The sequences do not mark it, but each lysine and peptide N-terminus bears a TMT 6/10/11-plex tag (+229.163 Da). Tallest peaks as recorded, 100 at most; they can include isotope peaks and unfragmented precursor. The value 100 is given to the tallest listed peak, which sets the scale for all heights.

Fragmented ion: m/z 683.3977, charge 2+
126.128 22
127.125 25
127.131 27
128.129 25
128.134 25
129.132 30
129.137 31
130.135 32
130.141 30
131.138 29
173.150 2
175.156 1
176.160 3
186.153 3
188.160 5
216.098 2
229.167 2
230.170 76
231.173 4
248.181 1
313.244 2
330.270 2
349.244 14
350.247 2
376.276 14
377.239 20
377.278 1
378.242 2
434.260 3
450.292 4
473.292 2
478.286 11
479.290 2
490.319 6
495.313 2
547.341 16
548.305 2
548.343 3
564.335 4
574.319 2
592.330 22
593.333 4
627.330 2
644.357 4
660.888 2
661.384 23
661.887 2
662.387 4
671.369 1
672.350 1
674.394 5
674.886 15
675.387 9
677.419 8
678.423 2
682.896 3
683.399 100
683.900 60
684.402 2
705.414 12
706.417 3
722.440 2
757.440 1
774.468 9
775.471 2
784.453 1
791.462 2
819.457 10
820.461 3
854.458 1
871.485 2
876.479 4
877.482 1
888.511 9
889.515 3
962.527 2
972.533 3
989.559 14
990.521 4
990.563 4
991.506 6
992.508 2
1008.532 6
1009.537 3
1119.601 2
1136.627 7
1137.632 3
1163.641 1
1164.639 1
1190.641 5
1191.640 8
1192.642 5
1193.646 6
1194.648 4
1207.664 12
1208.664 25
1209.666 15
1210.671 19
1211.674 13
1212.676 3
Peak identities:
376.28 → y1 +K
490.32 → y2 +N
547.34 → y3 +G
661.38 → y4 +N
774.47 → y5 +L
888.51 → y6 +N
989.56 → y7 +T
377.24 → b1 +F
478.29 → b2 +T
592.33 → b3 +N
705.41 → b4 +L
819.46 → b5 +N
876.48 → b6 +G
990.52 → b7 +N
473.29 → y2-NH3
644.36 → y4-NH3
757.44 → y5-NH3
871.49 → y6-NH3
972.53 → y7-NH3
574.32 → b3-H2O
349.24 → a1
450.29 → a2
564.34 → a3
677.42 → a4
791.46 → a5
962.53 → a7
674.39 → precursor-H2O++
674.89 → precursor-NH3++
683.40 → precursor++
216.10 → int TN
230.17 → intact tag
126.13 → tag reporter
127.13 → tag reporter
127.13 → tag reporter
128.13 → tag reporter
128.13 → tag reporter
129.13 → tag reporter
129.14 → tag reporter
130.14 → tag reporter
130.14 → tag reporter
131.14 → tag reporter
231.17 → intact tag M+1
350.25 → a1 M+1
377.28 → y1 M+1
378.24 → b1 M+1
479.29 → b2 M+1
548.34 → y3 M+1
593.33 → b3 M+1
662.39 → y4 M+1
675.39 → precursor-NH3++ M+1
678.42 → a4 M+1
683.90 → precursor++ M+1
684.40 → precursor++ M+2
706.42 → b4 M+1
775.47 → y5 M+1
820.46 → b5 M+1
877.48 → b6 M+1
889.52 → y6 M+1
990.56 → y7 M+1
Putative peptide: FTNLNGNK [99%]
Modified residues: only the fixed ones | Chemical formula: C55[13C]8H102N14[15N]2O17 | Backbone bonds with an ion: 7 of 7 | Observed mass: 1364.781 Da | Residues the ladder does not order: none

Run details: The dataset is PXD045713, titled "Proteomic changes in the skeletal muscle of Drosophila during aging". Organism of origin: Drosophila melanogaster. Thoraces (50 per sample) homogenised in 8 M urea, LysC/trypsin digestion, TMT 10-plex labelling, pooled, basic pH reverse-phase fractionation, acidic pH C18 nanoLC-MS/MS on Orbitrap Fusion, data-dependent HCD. Recorded for this sample: run type: fraction series; strain: w1118; material: thorax (skeletal muscle), male; mixed conditions: age 1 week and 8 weeks; fraction: 7. Digested with trypsin. The peptide ions were fragmented by HCD; the mass spectrometer was Orbitrap Fusion.